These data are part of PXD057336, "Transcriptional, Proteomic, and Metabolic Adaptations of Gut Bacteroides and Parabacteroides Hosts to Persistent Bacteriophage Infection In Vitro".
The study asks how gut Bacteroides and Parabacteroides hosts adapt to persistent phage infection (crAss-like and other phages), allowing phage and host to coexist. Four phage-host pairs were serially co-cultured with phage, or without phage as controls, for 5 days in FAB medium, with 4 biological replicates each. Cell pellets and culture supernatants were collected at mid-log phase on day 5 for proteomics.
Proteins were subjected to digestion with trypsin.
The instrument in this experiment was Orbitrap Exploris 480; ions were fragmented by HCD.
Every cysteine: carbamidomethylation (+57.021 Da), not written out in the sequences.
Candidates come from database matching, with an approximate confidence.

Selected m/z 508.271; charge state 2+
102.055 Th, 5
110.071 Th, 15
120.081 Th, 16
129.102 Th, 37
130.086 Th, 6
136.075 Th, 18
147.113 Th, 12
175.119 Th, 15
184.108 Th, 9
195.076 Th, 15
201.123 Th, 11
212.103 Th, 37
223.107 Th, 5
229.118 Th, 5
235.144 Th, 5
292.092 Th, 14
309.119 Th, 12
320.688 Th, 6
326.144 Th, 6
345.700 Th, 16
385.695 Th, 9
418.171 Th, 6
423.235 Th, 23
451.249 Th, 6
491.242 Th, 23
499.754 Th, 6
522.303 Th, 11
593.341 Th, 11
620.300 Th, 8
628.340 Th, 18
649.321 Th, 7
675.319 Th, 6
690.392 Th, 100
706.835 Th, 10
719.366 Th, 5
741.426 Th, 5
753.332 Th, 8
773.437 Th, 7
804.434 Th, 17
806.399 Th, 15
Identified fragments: 120.08 imm F, 175.12 y1, 184.11 a2, 195.08 b2-NH3, 201.12 VT internal, 212.10 b2, 309.12 b3-NH3, 326.14 b3, 345.70 y6(2+), 423.24 y3, 451.25 y8(2+), 499.75 precursor-NH3(2+), 522.30 y4, 593.34 y5, 690.39 y6, 804.43 y7
Top candidate: NPNPAVTFR (prob. 0.99)
Mods: none
Chemical formula: C45H70N14O13
Backbone bonds with an ion: 7 of 8
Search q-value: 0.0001
Order taken from the database: T7-F8